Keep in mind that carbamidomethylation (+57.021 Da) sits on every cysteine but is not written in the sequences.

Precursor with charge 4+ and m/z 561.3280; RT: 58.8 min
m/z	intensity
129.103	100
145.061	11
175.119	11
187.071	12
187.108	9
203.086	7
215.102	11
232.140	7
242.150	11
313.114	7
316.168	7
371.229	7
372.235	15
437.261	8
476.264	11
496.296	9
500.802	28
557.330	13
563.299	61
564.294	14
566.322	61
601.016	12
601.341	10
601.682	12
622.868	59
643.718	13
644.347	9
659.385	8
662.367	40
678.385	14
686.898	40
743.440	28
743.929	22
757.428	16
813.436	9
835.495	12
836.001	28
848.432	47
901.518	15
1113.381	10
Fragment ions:
y1 175.119
a2 187.108
int(MA) 203.086
b2 215.102
y2 232.140
int(LQ) 242.150
int(MAI) 316.168
int(KEL) 371.229
y6 2+ 372.235
y8 2+ 500.802
y14 3+ 557.330
y9 2+ 566.322
y15 3+ 601.016
y10 2+ 622.868
y16 3+ 643.718
b6 644.347
y11-NH3 2+ 678.385
y11 2+ 686.898
y12 2+ 743.440
b7 757.428
y14 2+ 835.495
Rank 1: VDVKMAILQIMKELNKRGR (prob. 99%)
Modifications: none
Intensity explained: 47%
Bonds covered: 13 of 18
Protein match: Transcription intermediary factor 1-beta (TRIM28, Q13263)
Residues: 293-311

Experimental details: The biological source of the sample is Homo sapiens. Fragmentation: HCD.